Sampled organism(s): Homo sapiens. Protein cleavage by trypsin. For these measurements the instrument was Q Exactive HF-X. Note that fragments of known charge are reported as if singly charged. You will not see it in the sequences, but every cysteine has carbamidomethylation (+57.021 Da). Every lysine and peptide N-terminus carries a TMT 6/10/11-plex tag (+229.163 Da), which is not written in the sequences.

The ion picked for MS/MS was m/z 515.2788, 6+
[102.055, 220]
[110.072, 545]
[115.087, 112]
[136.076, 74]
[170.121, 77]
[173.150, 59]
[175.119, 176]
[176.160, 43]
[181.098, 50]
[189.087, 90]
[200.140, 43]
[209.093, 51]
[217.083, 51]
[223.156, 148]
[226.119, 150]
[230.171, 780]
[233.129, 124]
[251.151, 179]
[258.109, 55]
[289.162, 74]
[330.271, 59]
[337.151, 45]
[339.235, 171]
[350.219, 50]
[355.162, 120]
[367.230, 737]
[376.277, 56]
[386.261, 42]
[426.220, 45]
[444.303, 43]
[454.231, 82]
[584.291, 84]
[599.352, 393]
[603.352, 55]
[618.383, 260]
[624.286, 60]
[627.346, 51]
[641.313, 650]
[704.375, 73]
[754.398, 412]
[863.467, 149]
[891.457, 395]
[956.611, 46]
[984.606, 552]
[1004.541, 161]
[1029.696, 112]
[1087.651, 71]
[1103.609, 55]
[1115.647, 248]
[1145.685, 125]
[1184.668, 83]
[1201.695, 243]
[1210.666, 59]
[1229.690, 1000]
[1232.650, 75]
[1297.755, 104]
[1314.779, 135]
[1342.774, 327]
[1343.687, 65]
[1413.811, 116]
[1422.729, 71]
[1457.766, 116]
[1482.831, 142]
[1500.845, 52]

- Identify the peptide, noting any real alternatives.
  HPYKMNLASEPQEVLHIGSAHNR 0.99

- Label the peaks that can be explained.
  102.055: E immonium; 110.072: H immonium; 136.076: Y immonium; 175.119: y1; 189.087: internal SE-CO; 217.083: internal SE; 223.156: internal LH-CO; 226.119: internal PQ; 230.171: tag ion; 251.151: internal LH; 258.109: internal QE; 289.162: y2; 337.151: internal EPQ-H2O; 339.235: a1; 350.219: internal VLH; 355.162: internal EPQ; 367.230: b1; 426.220: y3; 454.231: internal PQEV; 584.291: y5; 599.352: a3; 603.352: internal KMN; 618.383: internal PYK; 624.286: y6-NH3; 627.346: b3; 641.313: y6; 704.375: internal PQEVLH; 754.398: y7; 863.467: internal PYKMN; 891.457: y8; 956.611: a4; 984.606: b4; 1004.541: y9; 1087.651: a5; 1103.609: y10; 1115.647: b5; 1201.695: a6; 1229.690: b6; 1232.650: y11; 1314.779: a7; 1342.774: b7; 1343.687: y12-NH3; 1413.811: b8; 1457.766: y13; 1482.831: b9-H2O; 1500.845: b9

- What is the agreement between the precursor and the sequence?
  Since the calculated m/z is 515.2787, the error works out to +0.2 ppm.

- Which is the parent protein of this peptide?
  PDZ and LIM domain protein 1 (PDLIM1, O00151), residues 100 to 122.

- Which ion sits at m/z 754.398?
  Ion: y7. m/z: 754.398. Corresponds to the last 7 residues (IGSAHNR), charge 1+.